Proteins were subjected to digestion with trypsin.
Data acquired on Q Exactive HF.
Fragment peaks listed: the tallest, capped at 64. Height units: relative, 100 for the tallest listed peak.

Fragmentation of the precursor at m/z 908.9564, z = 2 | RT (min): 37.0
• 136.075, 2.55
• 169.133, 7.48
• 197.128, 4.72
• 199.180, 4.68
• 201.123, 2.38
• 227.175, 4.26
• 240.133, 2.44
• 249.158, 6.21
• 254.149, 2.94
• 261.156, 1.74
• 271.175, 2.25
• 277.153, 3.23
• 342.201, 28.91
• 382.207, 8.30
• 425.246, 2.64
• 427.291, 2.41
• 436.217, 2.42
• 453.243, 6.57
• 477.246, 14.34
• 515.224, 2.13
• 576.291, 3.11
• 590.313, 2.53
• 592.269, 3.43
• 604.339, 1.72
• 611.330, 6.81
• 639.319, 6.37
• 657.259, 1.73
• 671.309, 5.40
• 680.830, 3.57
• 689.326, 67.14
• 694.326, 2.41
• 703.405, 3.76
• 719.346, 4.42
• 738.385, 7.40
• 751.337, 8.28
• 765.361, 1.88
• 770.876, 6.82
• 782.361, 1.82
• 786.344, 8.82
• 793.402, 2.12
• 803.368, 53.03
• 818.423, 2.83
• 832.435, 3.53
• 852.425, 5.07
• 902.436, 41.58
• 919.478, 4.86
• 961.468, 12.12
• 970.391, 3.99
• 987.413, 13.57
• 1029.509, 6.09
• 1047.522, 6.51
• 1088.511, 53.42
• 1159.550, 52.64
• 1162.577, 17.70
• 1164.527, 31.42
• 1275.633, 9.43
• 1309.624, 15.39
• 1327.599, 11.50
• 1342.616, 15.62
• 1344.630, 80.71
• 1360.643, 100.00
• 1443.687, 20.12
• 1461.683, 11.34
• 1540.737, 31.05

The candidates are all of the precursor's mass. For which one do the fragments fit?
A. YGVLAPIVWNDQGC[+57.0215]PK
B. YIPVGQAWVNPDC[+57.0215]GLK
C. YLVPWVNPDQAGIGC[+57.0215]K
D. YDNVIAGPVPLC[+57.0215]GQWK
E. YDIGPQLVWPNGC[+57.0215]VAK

Chosen: B (YIPVGQAWVNPDC[+57.0215]GLK).

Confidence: very strong, 99%
Peak assignments: 136.075 -> Imm-Y, 169.133 -> internal PV-CO, 197.128 -> internal PV, 249.158 -> a2, 254.149 -> internal PVG, 277.153 -> b2, 382.207 -> internal PVGQ, 453.243 -> internal PVGQA, 477.246 -> y4, 592.269 -> y5, 639.319 -> internal PVGQAW, 671.309 -> y6-H2O, 689.326 -> y6, 770.876 -> y14++, 786.344 -> y7-NH3, 803.368 -> y7, 818.423 -> y15-H2O++, 902.436 -> y8, 1088.511 -> y9, 1159.550 -> y10, 1327.599 -> y12-NH3, 1344.630 -> y12, 1443.687 -> y13, 1540.737 -> y14
Further peaks fit a co-eluting peptide: LIDIPVSNC[+57.0215]LNSDINK, 2+, precursor 907.97. Ions: 227.175 -> b2, 261.156 -> y2, 342.201 -> b3, 576.291 -> y5, 1164.527 -> y10, 1360.643 -> y12